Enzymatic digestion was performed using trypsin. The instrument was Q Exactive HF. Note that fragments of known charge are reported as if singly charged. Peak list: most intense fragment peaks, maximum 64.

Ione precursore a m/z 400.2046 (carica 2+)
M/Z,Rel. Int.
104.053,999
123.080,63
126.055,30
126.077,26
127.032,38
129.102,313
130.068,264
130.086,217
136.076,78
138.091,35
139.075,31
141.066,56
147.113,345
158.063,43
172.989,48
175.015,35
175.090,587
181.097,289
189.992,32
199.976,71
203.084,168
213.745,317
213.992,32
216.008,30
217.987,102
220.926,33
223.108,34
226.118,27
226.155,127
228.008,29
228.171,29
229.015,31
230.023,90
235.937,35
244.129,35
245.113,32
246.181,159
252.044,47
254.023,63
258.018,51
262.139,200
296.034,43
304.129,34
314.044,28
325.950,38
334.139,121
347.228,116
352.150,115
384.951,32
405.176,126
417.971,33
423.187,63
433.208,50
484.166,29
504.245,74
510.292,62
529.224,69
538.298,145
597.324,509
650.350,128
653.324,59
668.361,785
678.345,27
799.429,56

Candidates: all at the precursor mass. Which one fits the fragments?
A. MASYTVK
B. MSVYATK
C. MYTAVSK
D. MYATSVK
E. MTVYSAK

Select A (MASYTVK). Ion types: b and y; matched: 7 for A, 2 for B, 2 for C, 3 for D and 2 for E.

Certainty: high
Matched peaks: 104.053 = M immonium, 129.102 = y1-H2O, 130.086 = y1-NH3, 136.076 = Y immonium, 147.113 = y1, 175.090 = a2, 203.084 = b2, 228.171 = y2-H2O, 246.181 = y2, 334.139 = internal SYT-H2O, 347.228 = y3, 352.150 = internal SYT, 423.187 = internal ASYT, 510.292 = y4, 597.324 = y5, 650.350 = y6-H2O, 668.361 = y6